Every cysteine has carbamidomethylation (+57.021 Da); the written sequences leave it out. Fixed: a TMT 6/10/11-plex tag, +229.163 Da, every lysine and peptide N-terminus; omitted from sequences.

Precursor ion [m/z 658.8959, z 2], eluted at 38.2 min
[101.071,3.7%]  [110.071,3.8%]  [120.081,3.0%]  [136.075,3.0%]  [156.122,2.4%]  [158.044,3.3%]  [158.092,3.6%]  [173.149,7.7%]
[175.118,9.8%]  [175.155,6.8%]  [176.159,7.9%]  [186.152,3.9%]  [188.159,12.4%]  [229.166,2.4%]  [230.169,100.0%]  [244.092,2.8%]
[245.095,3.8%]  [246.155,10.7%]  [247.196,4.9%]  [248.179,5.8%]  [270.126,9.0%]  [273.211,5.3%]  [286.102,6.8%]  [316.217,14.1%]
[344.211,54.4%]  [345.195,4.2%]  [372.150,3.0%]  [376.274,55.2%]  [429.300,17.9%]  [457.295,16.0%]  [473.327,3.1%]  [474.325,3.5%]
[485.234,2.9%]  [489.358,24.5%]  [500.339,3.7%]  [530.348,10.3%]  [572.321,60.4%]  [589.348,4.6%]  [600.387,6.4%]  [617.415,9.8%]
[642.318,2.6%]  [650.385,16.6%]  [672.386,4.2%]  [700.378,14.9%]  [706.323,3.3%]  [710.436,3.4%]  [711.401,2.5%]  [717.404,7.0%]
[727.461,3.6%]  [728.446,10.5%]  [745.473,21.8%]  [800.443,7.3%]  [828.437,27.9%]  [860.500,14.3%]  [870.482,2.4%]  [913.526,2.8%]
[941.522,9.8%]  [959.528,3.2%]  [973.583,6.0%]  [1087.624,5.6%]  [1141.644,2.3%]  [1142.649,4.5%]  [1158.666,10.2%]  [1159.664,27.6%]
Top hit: NIDQQIK (99%)
Modifications: only the fixed ones; Elemental formula: C52[13C]8H103N13[15N]2O17; Precursor error: -7.1 ppm; Matched intensity: 70%; Bond coverage: 6 of 6; Order not fixed by the main ion series: none
Annotated peaks:
101.071 → immonium Q
230.169 → cleaved tag
244.092 → internal DQ
316.217 → a1
344.211 → b1
372.150 → internal DQQ
376.274 → y1
429.300 → a2
457.295 → b2
485.234 → internal IDQQ
489.358 → y2
572.321 → b3
600.387 → y3-NH3
617.415 → y3
650.385 → prec-NH3++
672.386 → a4
700.378 → b4
727.461 → y4-H2O
728.446 → y4-NH3
745.473 → y4
800.443 → a5
828.437 → b5
860.500 → y5
913.526 → a6
941.522 → b6
973.583 → y6

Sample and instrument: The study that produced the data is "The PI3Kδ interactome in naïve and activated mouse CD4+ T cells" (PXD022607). The sample was prepared from Mus musculus. Sample conditions: material: CD4+ T cell blasts; extract: streptavidin affinity purification; mixed: p110δ-AviTag vs control pull-down, unstimulated vs TCR-stimulated. The proteins had been digested by trypsin. Instrument: Q Exactive Plus; fragmentation: HCD.